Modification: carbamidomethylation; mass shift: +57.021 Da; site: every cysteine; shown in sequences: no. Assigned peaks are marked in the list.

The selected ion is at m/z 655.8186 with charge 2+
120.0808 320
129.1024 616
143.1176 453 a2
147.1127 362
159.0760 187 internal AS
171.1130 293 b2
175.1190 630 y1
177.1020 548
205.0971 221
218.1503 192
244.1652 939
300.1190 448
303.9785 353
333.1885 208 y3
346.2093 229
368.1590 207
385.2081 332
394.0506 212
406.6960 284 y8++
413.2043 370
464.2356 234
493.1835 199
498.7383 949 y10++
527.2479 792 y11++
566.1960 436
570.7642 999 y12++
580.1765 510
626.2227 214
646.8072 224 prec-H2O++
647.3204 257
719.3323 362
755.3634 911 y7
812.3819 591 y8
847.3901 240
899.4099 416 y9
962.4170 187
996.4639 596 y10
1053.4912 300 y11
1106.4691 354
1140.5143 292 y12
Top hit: GLSGPSGPGHMASR
Confidence: firm
Lower-ranked matches: nothing close
Modified residues: none
Elemental formula: C53H87N19O18S
Error: +2.2 ppm
Cleavages seen: 8 of 13
Measured neutral mass: 1309.623 Da

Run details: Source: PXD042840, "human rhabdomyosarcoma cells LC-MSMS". Organism of origin: Homo sapiens. The sample: run type: blank. The proteins had been digested by trypsin. MS2 spectra: HCD, acquired on Q Exactive HF.